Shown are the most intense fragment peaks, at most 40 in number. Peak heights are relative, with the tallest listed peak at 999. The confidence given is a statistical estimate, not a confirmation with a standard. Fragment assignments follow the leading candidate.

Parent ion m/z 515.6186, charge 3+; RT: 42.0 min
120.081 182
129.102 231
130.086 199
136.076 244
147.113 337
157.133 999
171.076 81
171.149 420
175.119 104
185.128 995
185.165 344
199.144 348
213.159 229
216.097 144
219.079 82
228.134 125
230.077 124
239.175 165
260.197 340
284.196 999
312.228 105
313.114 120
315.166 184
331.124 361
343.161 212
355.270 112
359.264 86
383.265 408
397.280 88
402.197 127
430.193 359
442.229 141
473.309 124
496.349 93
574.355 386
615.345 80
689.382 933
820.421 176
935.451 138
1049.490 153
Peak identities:
y1 +K	147.113
y2 +I	260.197
y3 +V	359.264
y4 +N	473.309
y5 +T	574.355
y6 +D	689.382
y7 +M	820.421
y8 +D	935.451
y9 +N	1049.490
b2 +AL	185.128
b3 +V	284.196
b4 +V	383.265
b5 +L	496.349
y1-H2O	129.102
y1-NH3	130.086
y7-NH3 2+	402.197
a2	157.133
a4	355.270
internal VV-CO	171.149
internal LV-CO	185.165
internal VV	199.144
internal LV	213.159
internal TN	216.097
internal LN	228.134
internal ND	230.077
internal LVV	312.228
internal DTN-H2O	313.114
internal TNV	315.166
internal DTN	331.124
internal LND	343.161
internal DTNV	430.193
internal VLND	442.229
Assignment: ALVVLNDMDTNVIK
Chance of being right: 0.99
Other candidates: nothing close
PTMs: none | Error: +3.9 ppm | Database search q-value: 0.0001 | Taxon: Roseburia intestinalis

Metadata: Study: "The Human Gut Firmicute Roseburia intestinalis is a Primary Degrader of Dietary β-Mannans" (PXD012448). The sample is from Roseburia intestinalis L1-82. Mid-exponential cultures; bead-beating lysis, TCA precipitation, SDS-PAGE cut into five slices, in-gel tryptic digestion, C18 ZipTip desalting; nanoLC-MS/MS on Q Exactive; MaxQuant label-free quantification. Sample details: strain: L1-82; genome: PRJNA30005; medium: YCFA with 0.5% glucose; time: mid-exponential phase. The digestion used trypsin. Spectra were acquired by HCD fragmentation; the instrument was Q Exactive.